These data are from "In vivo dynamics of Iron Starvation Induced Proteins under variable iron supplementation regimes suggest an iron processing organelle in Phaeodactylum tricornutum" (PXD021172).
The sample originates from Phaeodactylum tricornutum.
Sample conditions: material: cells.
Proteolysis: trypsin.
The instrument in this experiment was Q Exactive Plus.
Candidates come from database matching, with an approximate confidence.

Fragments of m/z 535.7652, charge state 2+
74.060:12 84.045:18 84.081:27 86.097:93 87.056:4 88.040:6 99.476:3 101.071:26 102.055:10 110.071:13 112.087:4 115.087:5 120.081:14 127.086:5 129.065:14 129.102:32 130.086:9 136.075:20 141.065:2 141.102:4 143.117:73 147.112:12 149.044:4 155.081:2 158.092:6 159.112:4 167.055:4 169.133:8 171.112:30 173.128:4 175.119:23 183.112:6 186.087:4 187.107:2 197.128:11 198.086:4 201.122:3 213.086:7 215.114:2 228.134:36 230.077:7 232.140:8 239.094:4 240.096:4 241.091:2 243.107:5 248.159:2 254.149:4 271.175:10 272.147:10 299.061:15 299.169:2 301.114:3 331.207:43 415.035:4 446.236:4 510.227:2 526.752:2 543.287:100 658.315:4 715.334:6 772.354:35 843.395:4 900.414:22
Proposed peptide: GLGAGGDPDVGR
P(correct): 0.99
Other possibilities: -
PTMs: none; Theoretical neutral mass: 1069.5152 Da; Mass error: +0.6 ppm; Intensity explained: 67%; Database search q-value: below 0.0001; From protein: Cell division protein FtsZ (PTTT1_LOCUS50652, A0A8J9TYS6); Location: 44-55; Protein's organism: Phaeodactylum tricornutum; Observed mass: 1069.516 Da; Order taken from the database: G1-L2
Fragment ions: 86.097 imm(L/I); 88.040 imm(D); 101.071 internal GA-CO; 112.087 imm(R-NH3); 129.065 internal GA; 143.117 a2; 158.092 y1-NH3; 171.112 b2; 175.119 y1; 186.087 internal GAG; 213.086 internal DP; 215.114 y2-NH3; 228.134 b3; 230.077 internal GGD; 232.140 y2; 243.107 internal GAGG; 271.175 a4; 299.169 b4; 301.114 internal AGGD; 331.207 y3; 446.236 y4; 510.227 b7-H2O; 543.287 y5; 658.315 y6; 715.334 y7; 772.354 y8; 843.395 y9; 900.414 y10